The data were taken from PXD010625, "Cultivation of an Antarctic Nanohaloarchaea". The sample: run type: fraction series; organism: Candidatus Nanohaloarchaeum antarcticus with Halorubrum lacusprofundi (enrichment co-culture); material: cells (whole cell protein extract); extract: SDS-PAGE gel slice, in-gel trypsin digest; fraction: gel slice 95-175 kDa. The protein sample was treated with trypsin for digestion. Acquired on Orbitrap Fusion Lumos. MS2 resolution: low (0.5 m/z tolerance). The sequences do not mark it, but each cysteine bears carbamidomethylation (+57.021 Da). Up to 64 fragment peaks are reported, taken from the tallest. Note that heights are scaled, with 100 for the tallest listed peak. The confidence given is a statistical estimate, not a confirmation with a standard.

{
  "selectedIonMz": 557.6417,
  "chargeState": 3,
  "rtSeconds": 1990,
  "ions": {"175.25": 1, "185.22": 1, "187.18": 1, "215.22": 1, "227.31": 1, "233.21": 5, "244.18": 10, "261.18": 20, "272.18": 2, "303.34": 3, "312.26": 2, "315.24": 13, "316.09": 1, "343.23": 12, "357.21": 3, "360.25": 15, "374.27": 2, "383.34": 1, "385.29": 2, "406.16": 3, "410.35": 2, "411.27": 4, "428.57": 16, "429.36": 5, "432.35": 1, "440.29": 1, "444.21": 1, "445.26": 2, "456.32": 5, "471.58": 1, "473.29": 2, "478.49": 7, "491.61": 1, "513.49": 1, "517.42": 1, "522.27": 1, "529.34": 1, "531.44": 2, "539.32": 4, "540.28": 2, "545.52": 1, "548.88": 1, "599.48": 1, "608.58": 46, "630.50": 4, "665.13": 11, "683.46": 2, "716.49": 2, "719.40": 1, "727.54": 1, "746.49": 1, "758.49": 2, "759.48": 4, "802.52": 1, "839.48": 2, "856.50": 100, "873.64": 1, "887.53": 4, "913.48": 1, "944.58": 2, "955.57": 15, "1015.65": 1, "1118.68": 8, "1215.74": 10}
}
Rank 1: AGDVIPYVPEVVEKR (99%)
Modifications: none
Calculated monoisotopic mass: 1669.9039 Da
Cleavages seen: 9 of 14
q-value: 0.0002
Measured neutral mass: 1669.903 Da
Order taken from the database: A1-D3, V11-E13, K14-R15
Peaks accounted for: 244.18 = b(3), 303.34 = y(2), 315.24 = a(4), 343.23 = b(4), 406.16 = y(10)+++, 428.57 = y(7)++, 456.32 = b(5), 478.49 = y(8)++, 608.58 = y(10)++, 630.50 = y(5), 665.13 = y(11)++, 759.48 = y(6), 856.50 = y(7), 955.57 = y(8), 1118.68 = y(9), 1215.74 = y(10)